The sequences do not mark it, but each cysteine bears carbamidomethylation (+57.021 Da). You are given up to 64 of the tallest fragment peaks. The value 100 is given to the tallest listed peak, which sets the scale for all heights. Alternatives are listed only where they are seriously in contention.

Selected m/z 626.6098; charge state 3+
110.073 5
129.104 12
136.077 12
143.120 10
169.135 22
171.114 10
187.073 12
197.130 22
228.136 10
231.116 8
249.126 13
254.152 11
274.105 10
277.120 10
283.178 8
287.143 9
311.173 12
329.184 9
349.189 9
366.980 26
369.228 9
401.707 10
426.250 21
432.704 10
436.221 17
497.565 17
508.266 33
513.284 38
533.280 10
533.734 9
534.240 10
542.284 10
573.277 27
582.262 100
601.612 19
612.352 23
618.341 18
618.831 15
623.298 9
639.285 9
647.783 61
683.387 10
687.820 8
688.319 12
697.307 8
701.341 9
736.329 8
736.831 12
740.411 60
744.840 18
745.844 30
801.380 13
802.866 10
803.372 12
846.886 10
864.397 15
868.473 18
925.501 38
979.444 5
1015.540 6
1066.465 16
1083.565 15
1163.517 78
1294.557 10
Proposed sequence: AN(+0.98)SGGPVMPSDYQHSSSR
Reliability: 0.99
Error: +3.5 ppm | Share of listed intensity explained: 50% | Backbone bonds with an ion: 11 of 17 | Source protein: Cyclin-dependent kinase 19 (CDK19, Q9BWU1) | Neutral mass: 1876.808 Da
Peak annotations:
110.073 imm. H
136.077 imm. Y
169.135 internal-PV-CO
187.073 b2
197.130 internal-PV
231.116 internal-VM
254.152 internal-GPV
274.105 b3
287.143 y5(2+)
311.173 internal-GGPV
349.189 y3
432.704 y7(2+)
436.221 y4
533.734 y9(2+)
534.240 y9(2+) iso1
573.277 y5
582.262 y10(2+)
647.783 y11(2+)
688.319 y12-H2O(2+)
701.341 y6
736.831 y13-H2O(2+)
745.844 y13(2+)
802.866 y15(2+)
803.372 y15(2+) iso1
864.397 y7
1066.465 y9
1163.517 y10
1294.557 y11

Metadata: The sample was obtained from Homo sapiens. The spectra were recorded with HCD fragmentation.